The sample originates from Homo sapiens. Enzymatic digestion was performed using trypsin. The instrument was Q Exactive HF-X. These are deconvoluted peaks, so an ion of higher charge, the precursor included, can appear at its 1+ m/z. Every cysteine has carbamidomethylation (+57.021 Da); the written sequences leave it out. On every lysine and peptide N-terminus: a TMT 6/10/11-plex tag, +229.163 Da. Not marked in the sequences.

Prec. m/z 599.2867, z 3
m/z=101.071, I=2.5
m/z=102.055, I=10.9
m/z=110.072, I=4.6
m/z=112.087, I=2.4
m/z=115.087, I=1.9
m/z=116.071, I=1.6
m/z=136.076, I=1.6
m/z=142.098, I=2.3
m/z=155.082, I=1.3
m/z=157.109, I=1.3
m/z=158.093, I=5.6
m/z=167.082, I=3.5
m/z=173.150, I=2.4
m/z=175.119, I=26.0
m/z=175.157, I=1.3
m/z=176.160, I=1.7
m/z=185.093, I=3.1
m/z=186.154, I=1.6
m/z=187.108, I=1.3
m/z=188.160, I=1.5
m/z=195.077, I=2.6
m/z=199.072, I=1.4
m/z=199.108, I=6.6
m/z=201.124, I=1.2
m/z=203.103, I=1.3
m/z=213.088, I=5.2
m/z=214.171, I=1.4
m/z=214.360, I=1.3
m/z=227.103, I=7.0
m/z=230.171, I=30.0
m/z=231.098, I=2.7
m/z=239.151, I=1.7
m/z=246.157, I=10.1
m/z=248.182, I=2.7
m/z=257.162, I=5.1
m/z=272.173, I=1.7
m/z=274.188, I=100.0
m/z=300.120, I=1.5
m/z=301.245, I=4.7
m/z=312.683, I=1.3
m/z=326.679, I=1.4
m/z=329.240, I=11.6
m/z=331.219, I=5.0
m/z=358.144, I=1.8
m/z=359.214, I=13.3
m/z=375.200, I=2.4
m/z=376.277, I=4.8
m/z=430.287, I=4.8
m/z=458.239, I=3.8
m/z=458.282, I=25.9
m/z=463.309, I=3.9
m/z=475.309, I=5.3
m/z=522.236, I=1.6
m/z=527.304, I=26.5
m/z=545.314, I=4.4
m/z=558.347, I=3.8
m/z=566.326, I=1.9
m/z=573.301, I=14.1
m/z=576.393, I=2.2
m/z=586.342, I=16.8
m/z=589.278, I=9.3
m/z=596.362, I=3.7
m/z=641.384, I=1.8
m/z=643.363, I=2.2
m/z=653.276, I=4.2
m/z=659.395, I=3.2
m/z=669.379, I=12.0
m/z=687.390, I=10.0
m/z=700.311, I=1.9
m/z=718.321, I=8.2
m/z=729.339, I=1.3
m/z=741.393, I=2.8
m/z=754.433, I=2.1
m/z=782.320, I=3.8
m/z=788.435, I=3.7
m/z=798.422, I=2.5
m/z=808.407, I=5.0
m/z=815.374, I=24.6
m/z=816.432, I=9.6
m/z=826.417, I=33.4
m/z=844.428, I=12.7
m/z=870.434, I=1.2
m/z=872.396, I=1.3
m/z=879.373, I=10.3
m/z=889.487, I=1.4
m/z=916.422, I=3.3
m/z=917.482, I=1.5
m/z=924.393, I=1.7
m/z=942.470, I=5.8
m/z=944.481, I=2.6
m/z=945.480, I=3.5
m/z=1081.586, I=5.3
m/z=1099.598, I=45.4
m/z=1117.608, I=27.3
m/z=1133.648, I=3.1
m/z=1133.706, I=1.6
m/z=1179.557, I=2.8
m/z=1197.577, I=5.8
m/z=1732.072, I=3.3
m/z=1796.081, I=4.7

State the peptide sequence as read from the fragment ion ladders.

The 3+ precursor ion, m/z 599.2867, has neutral mass 1794.838 Da.

The y series is read from the C-terminus and starts from water plus a proton (19.018):
y1 175.119: +156.101 = R
y2 246.157: +71.038 = A
y3 375.200: +129.043 = E
y4 522.236: +147.036 = M(+15.99)
y5 653.276: +131.040 = M
y6 782.320: +129.044 = E
y7 879.373: +97.053 = P
From the last y ion up to MH+: 916.47 = a gap, not read here

Take a proton (1.007) as the start and read the b series from the N-terminus:
b1 329.240: +328.233 = V with the terminal +229.16
b2 458.282: +129.042 = E
b3 586.342: +128.060 = Q
b4 687.390: +101.048 = T
b5 816.432: +129.042 = E
b6 917.482: +101.050 = T

Matched peptide: VEQTETPEMM[Oxidation]EAR. Calculated mass: 1794.833 Da.

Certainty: high
Assignments: 101.071 = Imm-Q, 102.055 = Imm-E, 112.087 = Imm-R-NH3, 157.109 = y_1-H2O+, 158.093 = y_1-NH3+, 175.119 = y_1+, 230.171 = whole tag, 246.157 = y_2+, 301.245 = a_1+, 329.240 = b_1+, 358.144 = internal PEM, 375.200 = y_3+, 430.287 = a_2+, 458.239 = y_4-CH4SO+, 458.282 = b_2+, 522.236 = y_4+, 558.347 = a_3+, 586.342 = b_3+, 589.278 = y_5-CH4SO+, 653.276 = y_5+, 659.395 = a_4+, 669.379 = b_4-H2O+, 687.390 = b_4+, 718.321 = y_6-CH4SO+, 782.320 = y_6+, 788.435 = a_5+, 798.422 = b_5-H2O+, 815.374 = y_7-CH4SO+, 816.432 = b_5+, 879.373 = y_7+, 889.487 = a_6+, 916.422 = y_8-CH4SO+, 917.482 = b_6+